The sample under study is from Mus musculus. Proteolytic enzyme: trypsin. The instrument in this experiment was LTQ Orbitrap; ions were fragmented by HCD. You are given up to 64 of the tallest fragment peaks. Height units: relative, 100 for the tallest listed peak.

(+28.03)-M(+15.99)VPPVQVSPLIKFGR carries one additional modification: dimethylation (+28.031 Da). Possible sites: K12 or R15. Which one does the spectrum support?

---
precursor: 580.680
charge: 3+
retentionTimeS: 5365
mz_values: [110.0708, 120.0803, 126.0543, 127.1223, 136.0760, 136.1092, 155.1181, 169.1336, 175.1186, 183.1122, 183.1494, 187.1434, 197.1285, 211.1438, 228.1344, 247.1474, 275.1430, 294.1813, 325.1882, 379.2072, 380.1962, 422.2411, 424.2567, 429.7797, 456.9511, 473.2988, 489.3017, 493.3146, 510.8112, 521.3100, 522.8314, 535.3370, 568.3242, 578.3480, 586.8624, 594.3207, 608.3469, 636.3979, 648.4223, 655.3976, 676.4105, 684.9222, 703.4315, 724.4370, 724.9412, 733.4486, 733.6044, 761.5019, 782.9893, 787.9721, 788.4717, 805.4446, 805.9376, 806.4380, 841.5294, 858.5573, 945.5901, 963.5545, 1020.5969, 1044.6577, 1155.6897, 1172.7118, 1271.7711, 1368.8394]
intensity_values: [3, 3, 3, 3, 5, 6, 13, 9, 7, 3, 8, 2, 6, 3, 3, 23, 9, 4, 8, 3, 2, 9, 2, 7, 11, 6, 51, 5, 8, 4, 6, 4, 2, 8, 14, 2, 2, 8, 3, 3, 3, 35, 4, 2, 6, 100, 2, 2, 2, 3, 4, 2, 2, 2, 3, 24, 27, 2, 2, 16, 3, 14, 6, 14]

The fragment evidence, y(1) at 175.1186 and y(3) at 379.2072, agrees with K12 but not with R15. (+28.03)-M(+15.99)VPPVQVSPLIK(+28.03)FGR, with K12 as the site.

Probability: 90%
Marked peaks: Imm-F 120.0803 | internal VP-CO 169.1336 | y(1) 175.1186 | internal VP 197.1285 | b(2)-CH4SO 211.1438 | internal VQ 228.1344 | a(2) 247.1474 | b(2) 275.1430 | internal VPP 294.1813 | internal PVQ 325.1882 | y(3) 379.2072 | internal PPVQ 422.2411 | internal PVQV 424.2567 | y(7) 2+ 429.7797 | y(12) 3+ 456.9511 | y(8) 2+ 473.2988 | y(13) 3+ 489.3017 | internal PPVQV 521.3100 | y(9) 2+ 522.8314 | y(4) 535.3370 | b(5) 568.3242 | y(10)-NH3 2+ 578.3480 | y(10) 2+ 586.8624 | y(11) 2+ 636.3979 | y(5) 648.4223 | y(12)-NH3 2+ 676.4105 | y(12) 2+ 684.9222 | y(13)-H2O 2+ 724.4370 | y(13)-NH3 2+ 724.9412 | y(13) 2+ 733.4486 | y(6) 761.5019 | y(14) 2+ 782.9893 | y(7)-NH3 841.5294 | y(7) 858.5573 | y(8) 945.5901 | y(9) 1044.6577 | y(10)-NH3 1155.6897 | y(10) 1172.7118 | y(11) 1271.7711 | y(12) 1368.8394